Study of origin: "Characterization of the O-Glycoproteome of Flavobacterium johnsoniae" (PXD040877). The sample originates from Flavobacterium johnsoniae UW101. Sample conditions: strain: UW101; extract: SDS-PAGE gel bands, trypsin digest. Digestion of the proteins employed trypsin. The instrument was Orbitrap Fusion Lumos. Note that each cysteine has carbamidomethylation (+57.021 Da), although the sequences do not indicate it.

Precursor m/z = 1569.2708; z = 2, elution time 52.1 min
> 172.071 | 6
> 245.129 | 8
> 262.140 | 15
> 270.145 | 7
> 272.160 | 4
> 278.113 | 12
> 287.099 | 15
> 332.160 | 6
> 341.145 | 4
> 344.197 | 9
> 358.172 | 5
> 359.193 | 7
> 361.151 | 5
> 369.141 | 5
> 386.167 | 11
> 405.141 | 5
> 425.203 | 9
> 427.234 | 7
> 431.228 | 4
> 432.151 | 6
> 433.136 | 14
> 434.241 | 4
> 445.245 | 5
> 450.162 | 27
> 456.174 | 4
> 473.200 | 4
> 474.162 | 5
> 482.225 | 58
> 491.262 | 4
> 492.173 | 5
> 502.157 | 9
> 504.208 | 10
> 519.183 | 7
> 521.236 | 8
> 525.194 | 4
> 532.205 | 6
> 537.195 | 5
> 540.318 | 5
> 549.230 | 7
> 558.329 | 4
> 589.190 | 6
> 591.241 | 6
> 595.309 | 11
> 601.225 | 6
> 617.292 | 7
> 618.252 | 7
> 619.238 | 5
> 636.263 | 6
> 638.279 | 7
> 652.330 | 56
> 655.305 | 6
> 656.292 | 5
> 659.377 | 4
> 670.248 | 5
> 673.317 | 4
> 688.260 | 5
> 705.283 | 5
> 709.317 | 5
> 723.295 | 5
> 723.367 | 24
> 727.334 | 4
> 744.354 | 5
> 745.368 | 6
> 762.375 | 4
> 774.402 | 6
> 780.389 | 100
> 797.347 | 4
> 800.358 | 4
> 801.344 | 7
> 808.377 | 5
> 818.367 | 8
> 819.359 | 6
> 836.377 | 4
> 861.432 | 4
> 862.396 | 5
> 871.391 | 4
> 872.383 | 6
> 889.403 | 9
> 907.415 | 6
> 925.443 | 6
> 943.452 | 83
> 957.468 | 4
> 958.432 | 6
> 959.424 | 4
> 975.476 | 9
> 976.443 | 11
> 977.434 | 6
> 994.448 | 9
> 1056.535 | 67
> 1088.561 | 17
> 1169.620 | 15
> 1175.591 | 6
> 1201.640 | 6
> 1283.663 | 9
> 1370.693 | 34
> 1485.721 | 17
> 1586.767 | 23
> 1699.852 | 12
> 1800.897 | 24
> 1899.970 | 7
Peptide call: YNGDVSSLASPFVTLTDSNILYGAGIGYDK - 99%
Calculated mass: 3136.5241 Da
Mass error: +0.9 ppm
Measured neutral mass: 3136.527 Da
Residues the ladder does not order: Y1-N2, G3-D4, P11-F12, D29-K30
Fragment assignments: internal-NG at 172.071, internal-PF at 245.129, y2 at 262.140, internal-SLA at 272.160, b2 at 278.113, internal-NGD at 287.099, internal-SPF at 332.160, internal-PFV at 344.197, internal-SSLA at 359.193, internal-NGDV at 386.167, y3 at 425.203, internal-SPFV at 431.228, b4-H2O at 432.151, b4-NH3 at 433.136, internal-PFVT at 445.245, b4 at 450.162, y4 at 482.225, a5 at 521.236, b5-NH3 at 532.205, b5 at 549.230, internal-PFVTL at 558.329, y5 at 595.309, b6-H2O at 618.252, b6-NH3 at 619.238, b6 at 636.263, y6 at 652.330, internal-PFVTLT at 659.377, b7-H2O at 705.283, b7 at 723.295, y7 at 723.367, y8-H2O at 762.375, y8 at 780.389, b8-H2O at 818.367, b8-NH3 at 819.359, b8 at 836.377, b9-H2O at 889.403, b9 at 907.415, y9-H2O at 925.443, y9 at 943.452, b10-H2O at 976.443, b10 at 994.448, y10 at 1056.535, y11 at 1169.620, y12 at 1283.663, y13 at 1370.693, y14 at 1485.721, y15 at 1586.767, y16 at 1699.852, y17 at 1800.897, y18 at 1899.970